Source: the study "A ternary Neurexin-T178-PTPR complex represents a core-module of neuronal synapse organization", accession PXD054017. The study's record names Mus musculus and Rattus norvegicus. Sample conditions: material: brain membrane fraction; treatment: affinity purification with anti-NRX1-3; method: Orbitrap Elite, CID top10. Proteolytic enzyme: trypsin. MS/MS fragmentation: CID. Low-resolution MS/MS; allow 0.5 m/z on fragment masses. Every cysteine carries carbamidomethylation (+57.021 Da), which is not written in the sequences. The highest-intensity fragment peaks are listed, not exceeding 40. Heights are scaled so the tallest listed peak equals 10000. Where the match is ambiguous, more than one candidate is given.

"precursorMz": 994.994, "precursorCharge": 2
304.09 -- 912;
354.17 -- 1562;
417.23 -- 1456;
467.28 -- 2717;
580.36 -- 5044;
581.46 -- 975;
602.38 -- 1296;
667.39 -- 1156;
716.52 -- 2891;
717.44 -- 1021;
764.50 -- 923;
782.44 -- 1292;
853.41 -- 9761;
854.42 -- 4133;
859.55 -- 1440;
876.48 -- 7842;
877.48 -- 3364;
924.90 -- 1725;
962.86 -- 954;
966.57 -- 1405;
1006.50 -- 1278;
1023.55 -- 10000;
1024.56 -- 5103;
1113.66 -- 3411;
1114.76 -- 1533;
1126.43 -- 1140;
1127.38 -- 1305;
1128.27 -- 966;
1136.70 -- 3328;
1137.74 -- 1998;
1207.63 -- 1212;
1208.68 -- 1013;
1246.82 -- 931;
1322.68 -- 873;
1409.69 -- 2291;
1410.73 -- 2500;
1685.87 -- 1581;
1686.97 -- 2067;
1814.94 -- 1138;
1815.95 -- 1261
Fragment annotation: y2 +ER (304.09), y3 +I (417.23), y5 +GQ (602.38), y6 +N (716.52), y7 +C (876.48), y8 +F (1023.55), y9 +L (1136.70), y10 +A (1207.63), y11 +D (1322.68), y12 +S (1409.69), b3 +(+27.99)-LPD (354.17), b4 +L (467.28), b5 +I (580.36), b6 +S (667.39), b7 +D (782.44), b8 +A (853.41), b9 +L (966.57), b10 +F (1113.66), b15 (1685.87), b16 +E (1814.94), y8-NH3 (1006.50), b7-H2O (764.50), b5 isotope (581.46), y6 isotope (717.44), b8 isotope (854.42), y7 isotope (877.48), y8 isotope (1024.56), b10 isotope (1114.76), y9 isotope (1137.74), y10 isotope (1208.68), y12 isotope (1410.73), b16 isotope (1815.95)
Candidates, best first: {"(+27.99)-LPDLISDALFCNGQIER": "90%"}
Share of listed intensity explained: 89% | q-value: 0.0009 | Order not fixed by the main ion series: L1-D3, G13-Q14